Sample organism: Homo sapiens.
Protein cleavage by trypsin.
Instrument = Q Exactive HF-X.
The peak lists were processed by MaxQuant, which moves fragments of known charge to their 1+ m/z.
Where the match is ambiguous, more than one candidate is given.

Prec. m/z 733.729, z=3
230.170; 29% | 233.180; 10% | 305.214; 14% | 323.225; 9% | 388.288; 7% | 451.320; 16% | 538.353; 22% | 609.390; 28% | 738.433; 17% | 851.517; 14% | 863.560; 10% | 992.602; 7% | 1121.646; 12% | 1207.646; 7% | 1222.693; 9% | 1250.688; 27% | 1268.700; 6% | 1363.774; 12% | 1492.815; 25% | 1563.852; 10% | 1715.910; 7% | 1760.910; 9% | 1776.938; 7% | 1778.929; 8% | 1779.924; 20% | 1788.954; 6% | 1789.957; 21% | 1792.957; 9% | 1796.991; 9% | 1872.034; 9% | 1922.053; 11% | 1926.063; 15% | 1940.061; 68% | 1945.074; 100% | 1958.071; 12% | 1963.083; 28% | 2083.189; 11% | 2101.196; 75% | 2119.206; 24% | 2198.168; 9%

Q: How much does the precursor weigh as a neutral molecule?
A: Mass (neutral) 2198.165 Da, computed as (m/z − 1.00728) × 3.

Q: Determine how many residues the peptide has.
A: Peptide length = 11 residues.

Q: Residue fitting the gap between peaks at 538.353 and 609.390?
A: The gap equals 71.037 and corresponds to alanine (A), which has a residue mass of 71.037.

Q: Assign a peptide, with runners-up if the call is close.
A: (+304.21)-GK(+304.21)S(+79.97)EEELEASK(+304.21)
Probability correct: 99%

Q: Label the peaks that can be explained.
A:
y3	609.390
b6-H3PO4	1250.688
b8-H3PO4	1492.815
y2	538.353
y4	738.433
y1	451.320
cleaved tag	305.214
y5	851.517
b5-H3PO4	1121.646
b7-H3PO4	1363.774
b9-H3PO4	1563.852
b3-H3PO4	863.560
b4-H3PO4	992.602

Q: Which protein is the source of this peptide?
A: [F-actin]-monooxygenase MICAL3 (MICAL3, Q7RTP6), residues 975 to 985.

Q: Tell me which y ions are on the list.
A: y1, y2, y3, y4 and y5.

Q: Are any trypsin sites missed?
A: Cleavage was missed after K2, for a total of 1.